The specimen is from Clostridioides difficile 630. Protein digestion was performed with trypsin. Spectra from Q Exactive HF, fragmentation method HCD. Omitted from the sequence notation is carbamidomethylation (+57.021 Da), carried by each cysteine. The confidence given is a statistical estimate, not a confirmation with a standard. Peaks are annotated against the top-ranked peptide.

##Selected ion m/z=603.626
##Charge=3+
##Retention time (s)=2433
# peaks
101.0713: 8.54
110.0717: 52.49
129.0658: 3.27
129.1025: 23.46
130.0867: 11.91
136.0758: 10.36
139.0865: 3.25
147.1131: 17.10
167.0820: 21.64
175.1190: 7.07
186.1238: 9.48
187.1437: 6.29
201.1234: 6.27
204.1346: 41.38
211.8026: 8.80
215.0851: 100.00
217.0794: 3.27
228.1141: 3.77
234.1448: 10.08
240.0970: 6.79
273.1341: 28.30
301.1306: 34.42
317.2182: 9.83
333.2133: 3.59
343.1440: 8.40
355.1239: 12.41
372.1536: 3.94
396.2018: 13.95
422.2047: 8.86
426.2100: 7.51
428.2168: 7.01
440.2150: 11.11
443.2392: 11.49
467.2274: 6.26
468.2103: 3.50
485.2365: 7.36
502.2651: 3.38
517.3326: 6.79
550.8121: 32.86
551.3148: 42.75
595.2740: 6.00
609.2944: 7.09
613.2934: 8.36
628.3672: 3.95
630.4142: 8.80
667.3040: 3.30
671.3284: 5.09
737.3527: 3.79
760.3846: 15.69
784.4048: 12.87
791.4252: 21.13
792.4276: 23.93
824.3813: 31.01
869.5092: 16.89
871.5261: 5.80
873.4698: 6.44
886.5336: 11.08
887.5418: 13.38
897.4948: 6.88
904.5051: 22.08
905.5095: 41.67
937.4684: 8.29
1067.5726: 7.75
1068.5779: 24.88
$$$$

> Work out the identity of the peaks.
y1 +K 147.1131; y2 +S 234.1448; y3 +V 333.2133; y5 +M[Oxidation]E 609.2944; y6 +Q 737.3527; y7 +S 824.3813; y8 +I 937.4684; b4 372.1536; b5 +L 485.2365; b6 +Q 613.2934; y1-18 129.1025; y1-17 130.0867; y7-64 760.3846; y8-64 873.4698; b3-17 240.0970; b4-17 355.1239; b5-18 467.2274; b5-17 468.2103; b7-17 667.3040; a1 101.0713

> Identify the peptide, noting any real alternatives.
QGADLQASTISQM[Oxidation]EVSK (very high, 99%)